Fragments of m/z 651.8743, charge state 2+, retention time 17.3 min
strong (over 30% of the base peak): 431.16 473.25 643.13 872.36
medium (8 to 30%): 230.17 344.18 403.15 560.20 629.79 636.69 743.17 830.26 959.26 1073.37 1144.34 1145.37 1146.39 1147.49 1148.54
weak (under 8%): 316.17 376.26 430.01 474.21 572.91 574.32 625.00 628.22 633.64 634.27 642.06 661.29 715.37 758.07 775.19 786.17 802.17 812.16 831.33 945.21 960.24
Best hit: (tmt)-NSPNTSPK(tmt)
Assignment confidence: confident, 99%
Competing matches: n/a
Elemental formula: C50[13C]8H97N13[15N]2O18
Monoisotopic mass: 1301.7345 Da
Precursor error: -0.4 ppm
Bond coverage: 7 of 7
From protein: Calcium-activated potassium channel subunit alpha-1 (Kcnma1, Q08460)
Residues: 723-730
Precursor neutral mass: 1301.734 Da
Order not fixed by the main ion series: none
Annotation: 316.17 is a1 | 344.18 is b1 | 376.26 is y1 | 403.15 is a2 | 431.16 is b2 | 473.25 is y2 | 474.21 is y2 iso1 | 560.20 is y3 | 643.13 is p-H2O(2+) | 661.29 is y4 | 715.37 is a5 | 743.17 is b5 | 775.19 is y5 | 812.16 is b6-H2O | 830.26 is b6 | 831.33 is b6 iso1 | 872.36 is y6 | 959.26 is y7 | 960.24 is y7 iso1

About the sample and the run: The sample was sourced from Mus musculus. The protease here was trypsin. For these spectra the fragmentation method was CID. Fragment m/z values are accurate only to about 0.5.